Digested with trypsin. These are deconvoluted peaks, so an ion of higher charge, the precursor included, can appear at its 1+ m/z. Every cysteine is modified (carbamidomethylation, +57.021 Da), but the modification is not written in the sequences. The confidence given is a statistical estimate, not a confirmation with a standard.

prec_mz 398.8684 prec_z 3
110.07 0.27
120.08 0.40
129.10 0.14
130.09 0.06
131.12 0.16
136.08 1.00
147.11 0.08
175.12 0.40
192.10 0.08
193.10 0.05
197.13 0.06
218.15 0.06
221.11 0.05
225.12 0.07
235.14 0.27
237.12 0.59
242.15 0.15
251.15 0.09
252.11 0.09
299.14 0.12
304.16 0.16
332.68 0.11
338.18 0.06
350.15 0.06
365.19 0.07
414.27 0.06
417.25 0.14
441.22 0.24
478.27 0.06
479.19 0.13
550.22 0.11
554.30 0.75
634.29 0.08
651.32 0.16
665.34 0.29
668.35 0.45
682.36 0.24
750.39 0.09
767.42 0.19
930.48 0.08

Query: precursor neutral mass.
Applying (m/z − 1.00728) × 3 yields 1193.583 Da.

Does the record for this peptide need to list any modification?
The answer is no.

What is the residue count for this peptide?
Length: 9 residues.

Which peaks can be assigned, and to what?
* 110.07 = H immonium
* 136.08 = Y immonium
* 175.12 = y1
* 237.12 = a2
* 251.15 = int(HI)
* 252.11 = int(NH)
* 304.16 = y2
* 365.19 = y8³⁺
* 417.25 = y3
* 554.30 = y4
* 651.32 = y5-NH3
* 668.35 = y5
* 750.39 = y6-NH3
* 767.42 = y6
* 930.48 = y7

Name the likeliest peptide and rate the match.
- TYYVNHIER	firm